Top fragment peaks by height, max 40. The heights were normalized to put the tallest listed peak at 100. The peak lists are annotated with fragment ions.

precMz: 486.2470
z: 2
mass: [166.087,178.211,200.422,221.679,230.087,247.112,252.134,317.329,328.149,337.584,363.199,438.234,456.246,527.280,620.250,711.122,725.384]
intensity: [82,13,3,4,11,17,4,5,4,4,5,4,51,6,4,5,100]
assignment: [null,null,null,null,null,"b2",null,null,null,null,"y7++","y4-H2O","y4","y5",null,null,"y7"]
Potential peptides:
* VM(+15.99)PTAPPDK - good
PTMs: oxidation on M2 | Bonds covered: 3 of 8 | Neutral mass: 970.479 Da | Residues whose order the peaks leave open: V1-M2, P3-T4, P6-K9

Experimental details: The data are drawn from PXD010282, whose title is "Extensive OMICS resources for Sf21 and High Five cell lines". Species listed for the study: Spodoptera frugiperda and Trichoplusia ni. Sample details: strain: High Five; material: cells; extract: tryptic peptides, high pH reversed-phase prefractionated; method: MaxQuant Andromeda peak list, HCD FTMS. The proteins underwent trypsin digestion. The peak lists were processed by MaxQuant, which moves fragments of known charge to their 1+ m/z.